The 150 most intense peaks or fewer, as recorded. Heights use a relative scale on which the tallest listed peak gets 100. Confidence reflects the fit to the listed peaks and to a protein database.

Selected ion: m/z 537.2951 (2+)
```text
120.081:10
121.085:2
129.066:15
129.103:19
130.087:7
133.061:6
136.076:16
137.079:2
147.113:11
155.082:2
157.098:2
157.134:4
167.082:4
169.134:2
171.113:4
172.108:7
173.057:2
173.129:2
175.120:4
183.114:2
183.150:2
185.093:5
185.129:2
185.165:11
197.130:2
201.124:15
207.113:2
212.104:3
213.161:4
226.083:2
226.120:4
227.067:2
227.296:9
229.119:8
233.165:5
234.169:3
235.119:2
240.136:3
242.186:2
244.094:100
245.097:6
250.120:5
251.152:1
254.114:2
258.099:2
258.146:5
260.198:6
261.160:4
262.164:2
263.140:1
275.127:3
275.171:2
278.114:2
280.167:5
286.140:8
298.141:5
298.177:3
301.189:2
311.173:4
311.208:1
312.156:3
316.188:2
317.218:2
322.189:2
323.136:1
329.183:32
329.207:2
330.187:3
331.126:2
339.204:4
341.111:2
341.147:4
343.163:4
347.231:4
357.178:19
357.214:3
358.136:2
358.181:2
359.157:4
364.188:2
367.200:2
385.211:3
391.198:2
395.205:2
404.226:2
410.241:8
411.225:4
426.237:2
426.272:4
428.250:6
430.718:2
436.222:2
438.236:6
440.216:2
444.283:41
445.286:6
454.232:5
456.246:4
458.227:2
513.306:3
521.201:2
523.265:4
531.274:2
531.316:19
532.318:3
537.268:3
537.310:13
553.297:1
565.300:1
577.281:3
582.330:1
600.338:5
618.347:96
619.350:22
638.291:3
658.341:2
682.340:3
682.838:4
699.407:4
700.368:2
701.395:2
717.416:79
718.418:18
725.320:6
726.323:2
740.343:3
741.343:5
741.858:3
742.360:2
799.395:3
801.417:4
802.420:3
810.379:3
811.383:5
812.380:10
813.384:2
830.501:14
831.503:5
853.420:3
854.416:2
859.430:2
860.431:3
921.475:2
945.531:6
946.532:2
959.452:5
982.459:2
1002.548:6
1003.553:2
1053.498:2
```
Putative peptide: AGDLVSSPSLK - 99%
Modified residues: none | Monoisotopic mass: 1072.5764 Da | Error: -0.7 ppm | Explained intensity: 67% | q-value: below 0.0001
Explained peaks:
147.113,y1
260.198,y2
347.231,y3
444.283,y4
531.316,y5
618.347,y6
717.416,y7
830.501,y8
945.531,y9
1002.548,y10
129.066,b2
244.094,b3
357.178,b4
456.246,b5
129.103,y1-H2O
130.087,y1-NH3
242.186,y2-H2O
426.272,y4-H2O
513.306,y5-H2O
600.338,y6-H2O
699.407,y7-H2O
226.083,b3-H2O
438.236,b5-H2O
329.183,a4
428.250,a5
157.098,SP-CO internal
167.082,SP-H2O internal
173.057,GD internal
173.129,SL-CO internal
183.114,SL-H2O internal
185.093,SP internal
185.165,LV-CO internal
201.124,SL internal
213.161,LV internal
229.119,DL internal
280.167,PSL-H2O internal
286.140,GDL internal
298.177,PSL internal
359.157,SSPS internal
385.211,GDLV internal
245.097,b3 M+1
330.187,a4 M+1
358.181,b4 M+1
445.286,y4 M+1
532.318,y5 M+1
619.350,y6 M+1
718.418,y7 M+1
831.503,y8 M+1
946.532,y9 M+1
1003.553,y10 M+1

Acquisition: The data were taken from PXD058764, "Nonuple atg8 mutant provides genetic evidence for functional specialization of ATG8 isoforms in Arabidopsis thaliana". The specimen is from Arabidopsis thaliana. The sample: strain: Col-0; material: seedlings, 7-day-old; extract: streptavidin pull-down of biotinylated proteins, on-bead trypsin digest. Protein digestion was performed with trypsin. Acquisition: HCD on Orbitrap Exploris 480.